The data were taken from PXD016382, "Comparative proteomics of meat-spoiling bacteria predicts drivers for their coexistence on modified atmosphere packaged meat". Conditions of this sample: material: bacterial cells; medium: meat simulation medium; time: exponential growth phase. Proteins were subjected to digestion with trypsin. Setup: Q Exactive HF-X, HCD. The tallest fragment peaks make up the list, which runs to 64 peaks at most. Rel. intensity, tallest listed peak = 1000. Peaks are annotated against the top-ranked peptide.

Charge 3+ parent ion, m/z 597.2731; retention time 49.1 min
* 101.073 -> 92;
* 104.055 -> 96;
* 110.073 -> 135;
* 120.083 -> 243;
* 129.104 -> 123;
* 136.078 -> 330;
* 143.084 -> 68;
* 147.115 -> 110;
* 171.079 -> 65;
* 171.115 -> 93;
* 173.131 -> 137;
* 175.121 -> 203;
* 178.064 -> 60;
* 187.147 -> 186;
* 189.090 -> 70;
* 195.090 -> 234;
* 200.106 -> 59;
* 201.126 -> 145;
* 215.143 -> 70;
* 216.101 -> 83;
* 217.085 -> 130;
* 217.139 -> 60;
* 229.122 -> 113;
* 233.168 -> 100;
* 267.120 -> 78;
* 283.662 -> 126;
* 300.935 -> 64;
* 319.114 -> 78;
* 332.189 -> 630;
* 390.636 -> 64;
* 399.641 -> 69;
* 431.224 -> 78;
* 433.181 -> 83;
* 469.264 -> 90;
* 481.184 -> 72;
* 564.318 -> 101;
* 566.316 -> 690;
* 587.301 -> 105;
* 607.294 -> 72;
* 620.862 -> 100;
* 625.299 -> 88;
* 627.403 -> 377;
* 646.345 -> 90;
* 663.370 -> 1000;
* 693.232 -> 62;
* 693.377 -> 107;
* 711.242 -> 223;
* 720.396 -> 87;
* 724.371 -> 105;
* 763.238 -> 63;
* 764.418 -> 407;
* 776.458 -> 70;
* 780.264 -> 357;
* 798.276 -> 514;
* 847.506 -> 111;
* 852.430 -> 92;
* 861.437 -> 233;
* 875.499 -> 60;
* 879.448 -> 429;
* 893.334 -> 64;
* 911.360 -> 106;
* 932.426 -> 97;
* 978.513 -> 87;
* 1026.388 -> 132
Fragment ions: y5 at 663.370, y4 at 566.316, y5^2+ at 332.189, b8 at 798.276, y7 at 879.448, y6 at 764.418, b8-H2O at 780.264, Imm-F at 120.083, b2 at 195.090, y7-H2O at 861.437, b7 at 711.242, y1 at 175.121, int. SL at 201.126, int. SL-CO at 173.131, Imm-H at 110.073, b10 at 1026.388, int. DT at 217.085, y4^2+ at 283.662, int. LD at 229.122, b9 at 911.360, y5-NH3 at 646.345, y3 at 469.264, y7-H2O^2+ at 431.224, b5 at 481.184, int. DT-CO at 189.090, b8^2+ at 399.641, b8-H2O^2+ at 390.636, b7-H2O at 693.232
Candidate peptides:
- GHGNDDDSLDTPPFFR 99%
PTMs: none
Molecular formula: C77H108N22O28
Monoisotopic mass: 1788.7703 Da
Matched intensity: 65%
Cleavages seen: 10 of 15
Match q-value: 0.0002
Protein: Cell division protein FtsZ (ftsZ, A0AAW8R9A9)
Taxon: Carnobacterium divergens
Order not fixed by the main ion series: G1-H2, G3-D5